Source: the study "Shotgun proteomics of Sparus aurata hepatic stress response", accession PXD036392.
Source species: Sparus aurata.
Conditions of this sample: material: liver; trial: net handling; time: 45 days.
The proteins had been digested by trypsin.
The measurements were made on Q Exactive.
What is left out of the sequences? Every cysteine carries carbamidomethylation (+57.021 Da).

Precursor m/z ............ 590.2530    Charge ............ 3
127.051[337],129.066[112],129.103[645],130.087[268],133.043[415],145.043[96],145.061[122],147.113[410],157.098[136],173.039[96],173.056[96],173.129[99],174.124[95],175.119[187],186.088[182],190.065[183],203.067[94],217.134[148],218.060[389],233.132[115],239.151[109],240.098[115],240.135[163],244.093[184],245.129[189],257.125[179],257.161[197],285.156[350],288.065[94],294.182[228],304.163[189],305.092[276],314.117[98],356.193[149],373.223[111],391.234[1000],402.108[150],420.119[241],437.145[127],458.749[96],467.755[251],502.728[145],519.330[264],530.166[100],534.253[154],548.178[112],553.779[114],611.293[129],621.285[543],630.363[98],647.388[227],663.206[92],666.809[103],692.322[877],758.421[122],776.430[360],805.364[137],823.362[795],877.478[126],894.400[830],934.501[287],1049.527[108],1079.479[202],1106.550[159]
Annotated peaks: 147.113 (y(1) +K); 294.182 (y(2) +F); 391.234 (y(3) +P); 519.330 (y(4) +K); 647.388 (y(5) +Q); 776.430 (y(6) +E); 877.478 (y(7) +T); 934.501 (y(8) +G); 467.755 (y(8)^2); 1049.527 (y(9) +D); 1106.550 (y(10) +G); 553.779 (y(10)^2); 611.293 (y(11)^2 +D); 218.060 (b(2) +CG); 305.092 (b(3) +S); 420.119 (b(4) +D); 548.178 (b(5) +Q); 663.206 (b(6) +D); 129.103 (y(1)-18); 130.087 (y(1)-17); 373.223 (y(3)-18); 630.363 (y(5)-17); 758.421 (y(6)-18); 458.749 (y(8)-18^2); 666.809 (y(12)-17^2); 402.108 (b(4)-18); 530.166 (b(5)-18); 133.043 (a(1)); 190.065 (a(2)); 127.051 (int GS-18); 145.061 (int GS); 173.056 (int DG); 203.067 (int SD); 217.134 (int PF-28); 244.093 (int DQ); 245.129 (int PF); 257.161 (int QK)
Likeliest peptide: CGSDQDGDGTEQKPFK (confident, 99%)
Mods: only the fixed ones
Molecular formula: C71H109N21O30S
Calculated mass: 1767.7370 Da
Precursor mass error: +0.1 ppm
Explained intensity: 57%
Bonds covered: 14 of 15
Protein: Asparagine--tRNA ligase, cytoplasmic (NARS1, A0A671V220)
Location: 41-56
Organism: Sparus aurata
Neutral mass: 1767.737 Da
Residues the ladder does not order: C1-G2